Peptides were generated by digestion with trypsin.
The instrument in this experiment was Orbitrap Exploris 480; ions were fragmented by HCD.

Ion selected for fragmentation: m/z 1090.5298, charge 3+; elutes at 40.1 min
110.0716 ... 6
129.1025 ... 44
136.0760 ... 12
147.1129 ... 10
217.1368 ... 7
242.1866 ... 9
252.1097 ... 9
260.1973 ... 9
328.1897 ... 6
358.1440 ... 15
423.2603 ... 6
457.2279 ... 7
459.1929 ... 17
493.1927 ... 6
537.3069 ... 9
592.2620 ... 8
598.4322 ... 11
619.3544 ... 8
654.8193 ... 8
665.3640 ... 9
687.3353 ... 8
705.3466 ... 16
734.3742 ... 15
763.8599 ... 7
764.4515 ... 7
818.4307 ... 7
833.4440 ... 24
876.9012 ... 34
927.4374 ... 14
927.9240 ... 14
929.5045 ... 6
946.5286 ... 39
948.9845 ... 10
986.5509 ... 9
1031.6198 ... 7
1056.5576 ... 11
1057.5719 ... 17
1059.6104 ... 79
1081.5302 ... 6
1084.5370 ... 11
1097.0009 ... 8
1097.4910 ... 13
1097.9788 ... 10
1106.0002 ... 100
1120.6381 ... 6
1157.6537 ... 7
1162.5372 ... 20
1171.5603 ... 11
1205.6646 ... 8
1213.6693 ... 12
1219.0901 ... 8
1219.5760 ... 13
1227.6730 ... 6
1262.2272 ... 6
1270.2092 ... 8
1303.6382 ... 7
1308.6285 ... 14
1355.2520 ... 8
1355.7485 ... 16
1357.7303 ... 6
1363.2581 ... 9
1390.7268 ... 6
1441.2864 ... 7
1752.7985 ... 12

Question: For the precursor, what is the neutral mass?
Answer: By the relation M = (m/z − 1.00728) × 3, M is 3268.568 Da.

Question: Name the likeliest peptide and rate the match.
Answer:
  KITFEDVLIPMETPESMHDEYVQNYLK 99%

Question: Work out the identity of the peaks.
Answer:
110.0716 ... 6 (imm. H)
129.1025 ... 44 (y1-H2O)
136.0760 ... 12 (imm. Y)
147.1129 ... 10 (y1)
217.1368 ... 7 (none)
242.1866 ... 9 (b2)
252.1097 ... 9 (none)
260.1973 ... 9 (y2)
328.1897 ... 6 (int(DVL))
358.1440 ... 15 (int(PME))
423.2603 ... 6 (y3)
457.2279 ... 7 (int(EDVL))
459.1929 ... 17 (int(PMET))
493.1927 ... 6 (int(TFED))
537.3069 ... 9 (y4)
592.2620 ... 8 (none)
598.4322 ... 11 (none)
619.3544 ... 8 (b5)
654.8193 ... 8 (y10^2)
665.3640 ... 9 (y5)
687.3353 ... 8 (none)
705.3466 ... 16 (none)
734.3742 ... 15 (b6)
763.8599 ... 7 (y12^2)
764.4515 ... 7 (none)
818.4307 ... 7 (none)
833.4440 ... 24 (b7)
876.9012 ... 34 (y14^2)
927.4374 ... 14 (y15^2)
927.9240 ... 14 (none)
929.5045 ... 6 (b8-NH3)
946.5286 ... 39 (b8)
948.9845 ... 10 (none)
986.5509 ... 9 (none)
1031.6198 ... 7 (a9)
1056.5576 ... 11 (none)
1057.5719 ... 17 (none)
1059.6104 ... 79 (b9)
1081.5302 ... 6 (none)
1084.5370 ... 11 (prec-H2O^3)
1097.0009 ... 8 (y18-H2O^2)
1097.4910 ... 13 (y18-NH3^2)
1097.9788 ... 10 (none)
1106.0002 ... 100 (y18^2)
1120.6381 ... 6 (none)
1157.6537 ... 7 (none)
1162.5372 ... 20 (y19^2)
1171.5603 ... 11 (y9)
1205.6646 ... 8 (none)
1213.6693 ... 12 (none)
1219.0901 ... 8 (y20^2)
1219.5760 ... 13 (none)
1227.6730 ... 6 (none)
1262.2272 ... 6 (none)
1270.2092 ... 8 (none)
1303.6382 ... 7 (none)
1308.6285 ... 14 (y10)
1355.2520 ... 8 (none)
1355.7485 ... 16 (none)
1357.7303 ... 6 (none)
1363.2581 ... 9 (none)
1390.7268 ... 6 (none)
1441.2864 ... 7 (none)
1752.7985 ... 12 (y14)

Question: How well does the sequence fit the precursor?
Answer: The calculated m/z equals 1090.5297; accordingly, the error equals +0.1 ppm.

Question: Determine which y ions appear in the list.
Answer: y1, y2, y3, y4, y5, y9, y10, y12, y14, y15, y18, y19 and y20.